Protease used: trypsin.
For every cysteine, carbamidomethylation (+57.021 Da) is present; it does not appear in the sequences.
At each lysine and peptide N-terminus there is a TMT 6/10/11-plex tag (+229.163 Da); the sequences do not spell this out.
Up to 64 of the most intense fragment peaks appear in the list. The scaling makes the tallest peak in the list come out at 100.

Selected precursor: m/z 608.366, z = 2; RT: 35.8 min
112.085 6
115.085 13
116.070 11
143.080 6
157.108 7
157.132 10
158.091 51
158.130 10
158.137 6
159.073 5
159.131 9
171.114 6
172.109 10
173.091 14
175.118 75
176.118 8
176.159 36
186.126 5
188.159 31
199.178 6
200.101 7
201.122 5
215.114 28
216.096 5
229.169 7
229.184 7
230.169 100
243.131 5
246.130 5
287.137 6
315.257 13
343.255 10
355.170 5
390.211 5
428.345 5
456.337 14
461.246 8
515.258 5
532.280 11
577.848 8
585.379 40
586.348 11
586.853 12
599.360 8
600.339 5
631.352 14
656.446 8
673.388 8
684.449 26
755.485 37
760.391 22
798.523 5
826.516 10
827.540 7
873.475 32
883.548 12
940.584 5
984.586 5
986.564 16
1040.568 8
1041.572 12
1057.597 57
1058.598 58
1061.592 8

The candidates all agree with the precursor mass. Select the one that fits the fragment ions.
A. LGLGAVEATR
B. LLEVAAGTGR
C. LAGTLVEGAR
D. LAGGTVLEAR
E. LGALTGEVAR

The answer is B, LLEVAAGTGR.

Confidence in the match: very strong, 99%
Peaks accounted for: 175.118: y1; 390.211: y4; 461.246: y5; 532.280: y6; 631.352: y7; 760.391: y8; 873.475: y9; 343.255: b1; 456.337: b2; 585.379: b3; 684.449: b4; 755.485: b5; 826.516: b6; 883.548: b7; 984.586: b8; 157.108: y1-H2O; 158.091: y1-NH3; 215.114: y2-NH3; 515.258: y6-NH3; 315.257: a1; 428.345: a2; 798.523: a6; 599.360: prec-H2O++; 115.085: internal AA-CO; 143.080: internal AA; 200.101: internal AAG; 216.096: internal GTG; 243.131: internal LE; 287.137: internal AGTG; 230.169: intact tag